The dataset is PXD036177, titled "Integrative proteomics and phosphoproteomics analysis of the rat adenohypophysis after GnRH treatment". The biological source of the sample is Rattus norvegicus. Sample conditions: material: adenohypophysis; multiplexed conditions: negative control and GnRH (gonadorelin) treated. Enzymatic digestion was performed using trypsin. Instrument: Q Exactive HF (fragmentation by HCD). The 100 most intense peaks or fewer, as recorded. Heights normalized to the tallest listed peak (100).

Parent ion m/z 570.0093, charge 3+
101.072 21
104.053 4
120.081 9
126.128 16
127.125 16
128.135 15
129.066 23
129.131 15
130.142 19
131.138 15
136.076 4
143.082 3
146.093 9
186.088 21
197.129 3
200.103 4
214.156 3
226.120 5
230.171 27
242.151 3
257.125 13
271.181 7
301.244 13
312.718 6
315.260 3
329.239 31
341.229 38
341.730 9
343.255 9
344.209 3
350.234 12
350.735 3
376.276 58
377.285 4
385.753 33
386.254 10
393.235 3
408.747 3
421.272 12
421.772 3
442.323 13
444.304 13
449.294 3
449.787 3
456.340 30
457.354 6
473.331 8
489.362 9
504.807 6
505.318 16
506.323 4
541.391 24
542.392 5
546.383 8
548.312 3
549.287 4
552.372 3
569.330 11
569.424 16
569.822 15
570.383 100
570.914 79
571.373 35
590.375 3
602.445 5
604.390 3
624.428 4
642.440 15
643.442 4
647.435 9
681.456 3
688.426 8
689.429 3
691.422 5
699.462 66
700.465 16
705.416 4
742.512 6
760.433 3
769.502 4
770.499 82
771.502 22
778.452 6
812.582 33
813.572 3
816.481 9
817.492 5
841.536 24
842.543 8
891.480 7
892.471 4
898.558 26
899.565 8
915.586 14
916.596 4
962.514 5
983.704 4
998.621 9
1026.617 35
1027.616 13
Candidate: (+229.16)-IGFSAADAVTGLK(+229.16) (0.90)
Modifications: a TMT 6/10/11-plex tag on the N-terminus and a TMT 6/10/11-plex tag on K13
Chemical formula: C72[13C]8H132N16[15N]2O22
Mass error: +5.1 ppm
Intensity explained: 17%
Backbone bonds with an ion: 8 of 12
Protein match: Acetyl-coenzyme A transporter 1 (Slc33a1, Q6AYY8)
Residues: 323-335
Residues the ladder does not order: G2-A5, A6-D7
Identified fragments: 376.28 is y1; 230.17 is tag ion; 130.14 is reporter ion; 127.13 is reporter ion; 126.13 is reporter ion; 129.13 is reporter ion; 128.14 is reporter ion; 131.14 is reporter ion; 120.08 is F immonium; 489.36 is y2; 343.26 is b1; 647.44 is y4; 546.38 is y3; 891.48 is b7; 962.51 is b8; 705.42 is b5; 315.26 is a1
Probably mixed in: (+229.16)-TLPFQLSSVEK(+229.16) (3+, m/z 569.67): 444.30 is b2; 505.32 is y2; 604.39 is y3; 688.43 is b4; 691.42 is y4; 778.45 is y5; 816.48 is b5